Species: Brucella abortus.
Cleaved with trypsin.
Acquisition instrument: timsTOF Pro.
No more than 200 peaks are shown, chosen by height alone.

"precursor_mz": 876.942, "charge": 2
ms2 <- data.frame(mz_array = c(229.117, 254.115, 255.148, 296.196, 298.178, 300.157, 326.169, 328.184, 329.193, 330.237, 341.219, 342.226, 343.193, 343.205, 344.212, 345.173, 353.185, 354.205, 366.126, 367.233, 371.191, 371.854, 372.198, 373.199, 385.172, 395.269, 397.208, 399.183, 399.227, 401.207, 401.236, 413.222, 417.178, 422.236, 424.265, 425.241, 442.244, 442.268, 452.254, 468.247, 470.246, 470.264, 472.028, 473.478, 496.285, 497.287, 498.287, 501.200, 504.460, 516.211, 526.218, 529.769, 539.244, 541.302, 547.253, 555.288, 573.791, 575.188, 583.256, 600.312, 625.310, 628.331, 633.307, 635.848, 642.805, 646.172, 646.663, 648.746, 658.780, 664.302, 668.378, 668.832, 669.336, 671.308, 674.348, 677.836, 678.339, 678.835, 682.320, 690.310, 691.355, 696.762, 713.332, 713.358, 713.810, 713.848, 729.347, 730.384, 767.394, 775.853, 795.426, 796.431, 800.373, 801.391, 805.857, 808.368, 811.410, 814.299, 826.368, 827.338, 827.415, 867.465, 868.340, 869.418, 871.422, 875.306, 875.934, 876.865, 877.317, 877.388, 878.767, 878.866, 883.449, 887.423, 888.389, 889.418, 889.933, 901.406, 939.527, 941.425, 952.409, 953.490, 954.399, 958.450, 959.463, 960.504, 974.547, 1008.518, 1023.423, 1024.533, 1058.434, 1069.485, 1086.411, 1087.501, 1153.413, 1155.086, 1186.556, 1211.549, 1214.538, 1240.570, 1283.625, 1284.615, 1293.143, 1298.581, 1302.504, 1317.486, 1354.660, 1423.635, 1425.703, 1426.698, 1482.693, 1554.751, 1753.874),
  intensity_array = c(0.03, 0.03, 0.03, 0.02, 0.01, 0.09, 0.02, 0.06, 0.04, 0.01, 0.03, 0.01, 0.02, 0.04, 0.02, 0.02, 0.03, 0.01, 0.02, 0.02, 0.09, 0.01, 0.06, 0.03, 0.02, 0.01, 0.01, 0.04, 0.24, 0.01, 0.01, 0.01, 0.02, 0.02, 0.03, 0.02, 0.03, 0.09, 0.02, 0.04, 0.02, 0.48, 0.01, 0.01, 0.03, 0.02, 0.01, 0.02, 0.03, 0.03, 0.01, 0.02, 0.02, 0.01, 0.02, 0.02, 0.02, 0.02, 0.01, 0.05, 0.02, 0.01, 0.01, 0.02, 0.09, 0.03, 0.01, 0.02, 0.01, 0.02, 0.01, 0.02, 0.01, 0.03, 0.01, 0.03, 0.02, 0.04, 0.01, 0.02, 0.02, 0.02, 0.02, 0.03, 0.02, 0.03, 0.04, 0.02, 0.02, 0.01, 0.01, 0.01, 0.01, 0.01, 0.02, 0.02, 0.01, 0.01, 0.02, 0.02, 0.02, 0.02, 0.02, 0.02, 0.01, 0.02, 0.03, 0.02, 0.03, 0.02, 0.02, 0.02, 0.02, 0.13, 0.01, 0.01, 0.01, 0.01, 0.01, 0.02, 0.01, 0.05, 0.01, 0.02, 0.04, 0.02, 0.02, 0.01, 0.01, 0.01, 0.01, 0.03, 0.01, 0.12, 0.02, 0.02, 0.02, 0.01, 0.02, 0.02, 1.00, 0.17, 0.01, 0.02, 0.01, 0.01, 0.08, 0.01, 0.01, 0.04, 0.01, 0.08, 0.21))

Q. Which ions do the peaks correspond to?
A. {"343.205": "y3 +APR", "600.312": "y6 +EAG", "729.347": "y7 +E", "887.423": "y9 +SA", "958.450": "y10 +A", "1087.501": "y11 +E", "1186.556": "y12 +V", "1283.625": "y13 +P", "1354.660": "y14 +A", "677.836": "y14++", "1425.703": "y15 +A", "713.358": "y15++", "1554.751": "y16 +E", "827.415": "y17++ +V", "328.184": "b3 +VVE", "399.227": "b4 +A", "470.264": "b5 +A", "795.426": "b8 +PVE", "953.490": "b10 +AS", "1024.533": "b11 +A", "255.148": "y2-NH3", "869.418": "y9-H2O", "941.425": "y10-NH3", "1069.485": "y11-H2O", "633.307": "y13-H2O++", "668.832": "y14-H2O++", "452.254": "b5-H2O", "442.268": "a5", "229.117": "internal VE", "300.157": "internal VEA", "326.169": "internal PVE", "371.191": "internal VEAA", "397.208": "internal APVE", "669.336": "y14-H2O++ iso1", "678.339": "y14++ iso1", "796.431": "b8 iso1"}

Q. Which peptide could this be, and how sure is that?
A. VVEAAPVEASAEEAGAPR
Confidence: firm, 99%

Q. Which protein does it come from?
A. DUF4167 domain-containing protein (BruAb1_1844, Q57B26), residues 204 to 221.